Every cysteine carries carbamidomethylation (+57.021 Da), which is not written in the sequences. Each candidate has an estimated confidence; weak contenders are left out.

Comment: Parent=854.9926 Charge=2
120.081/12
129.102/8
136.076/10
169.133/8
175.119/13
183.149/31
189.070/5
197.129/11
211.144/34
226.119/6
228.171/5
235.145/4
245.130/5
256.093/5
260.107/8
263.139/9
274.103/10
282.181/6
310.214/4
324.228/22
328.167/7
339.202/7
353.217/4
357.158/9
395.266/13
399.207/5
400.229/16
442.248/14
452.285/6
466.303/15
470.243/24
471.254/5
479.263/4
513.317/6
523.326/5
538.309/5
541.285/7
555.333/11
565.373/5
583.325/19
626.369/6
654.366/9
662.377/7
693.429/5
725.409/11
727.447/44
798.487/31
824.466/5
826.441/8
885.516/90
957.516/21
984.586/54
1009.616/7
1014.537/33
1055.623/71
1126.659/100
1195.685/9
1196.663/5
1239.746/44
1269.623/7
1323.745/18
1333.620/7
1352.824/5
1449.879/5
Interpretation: MGAPIIAAVSAPTALAVR, 0.99
Chemical formula: C76H133N21O21S; Calculated monoisotopic mass: 1707.9706 Da; Mass error: +0.1 ppm; Matched intensity: 71%; Cleavages seen: 11 of 17; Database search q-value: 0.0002; Observed mass: 1707.971 Da
Peak assignments:
1126.66  y12
885.52  y9
1055.62  y11
984.59  y10
727.45  y7
1239.75  y13
211.14  int. PI
183.15  int. PI-CO
798.49  y8
470.24  b5
324.23  int. PII
583.33  b6
466.30  int. PIIAA
442.25  a5
175.12  y1
395.27  int. APII
555.33  a6
725.41  b8
357.16  b4
654.37  b7
260.11  b3
339.20  int. GAPI
226.12  int. GAP
626.37  a7
282.18  int. API
1449.88  y15
189.07  b2
565.37  int. PIIAAV
1352.82  y14
824.47  b9

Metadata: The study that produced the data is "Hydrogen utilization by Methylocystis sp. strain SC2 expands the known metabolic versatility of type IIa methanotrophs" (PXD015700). Species: Methylocystis hydrogenophila. The study tests whether the type IIa methanotroph Methylocystis sp. strain SC2 can use hydrogen together with methane to raise biomass and protein yield. Cultures were grown at different CH4/O2 ratios with or without added H2, and their proteomes were compared by label-free proteomics. The sample: strain: SC2; material: cells. Digestion: trypsin. Measured on Q Exactive.